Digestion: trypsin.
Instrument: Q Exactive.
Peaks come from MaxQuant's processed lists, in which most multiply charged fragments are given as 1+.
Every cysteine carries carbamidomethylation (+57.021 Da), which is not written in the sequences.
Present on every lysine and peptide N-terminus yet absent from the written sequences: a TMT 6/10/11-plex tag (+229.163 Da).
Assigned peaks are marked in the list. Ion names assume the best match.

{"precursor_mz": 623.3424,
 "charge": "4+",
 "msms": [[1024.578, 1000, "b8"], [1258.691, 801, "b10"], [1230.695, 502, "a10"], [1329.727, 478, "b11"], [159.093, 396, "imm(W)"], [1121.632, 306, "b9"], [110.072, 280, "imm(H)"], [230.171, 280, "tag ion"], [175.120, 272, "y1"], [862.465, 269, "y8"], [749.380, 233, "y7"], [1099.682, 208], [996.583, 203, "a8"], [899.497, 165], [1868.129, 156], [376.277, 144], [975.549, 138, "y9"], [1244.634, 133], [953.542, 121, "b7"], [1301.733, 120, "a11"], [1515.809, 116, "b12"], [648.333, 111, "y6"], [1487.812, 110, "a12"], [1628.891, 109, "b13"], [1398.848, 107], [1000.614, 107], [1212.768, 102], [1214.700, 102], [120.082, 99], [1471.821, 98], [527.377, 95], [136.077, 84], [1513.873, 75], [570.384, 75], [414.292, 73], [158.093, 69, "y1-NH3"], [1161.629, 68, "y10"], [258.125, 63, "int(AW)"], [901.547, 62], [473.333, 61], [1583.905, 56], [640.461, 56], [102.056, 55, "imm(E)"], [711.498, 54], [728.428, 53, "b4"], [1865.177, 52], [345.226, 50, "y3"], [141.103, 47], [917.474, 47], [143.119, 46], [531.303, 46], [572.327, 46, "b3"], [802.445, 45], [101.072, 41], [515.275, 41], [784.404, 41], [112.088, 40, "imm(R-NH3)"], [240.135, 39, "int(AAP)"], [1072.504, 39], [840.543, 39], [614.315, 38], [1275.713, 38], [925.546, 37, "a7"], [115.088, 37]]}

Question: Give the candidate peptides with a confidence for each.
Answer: DNLRPGAAPHAWLLTSSEAVR 0.99

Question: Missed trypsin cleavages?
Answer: There are none.

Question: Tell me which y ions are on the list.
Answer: y1, y3, y6, y7, y8, y9 and y10.

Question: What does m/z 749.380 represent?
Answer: For m/z 749.380, the assignment is y7: the last 7 residues (TSSEAVR), charge 1+.

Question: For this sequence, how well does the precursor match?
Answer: m/z (calc) = 623.3408; error = +2.5 ppm.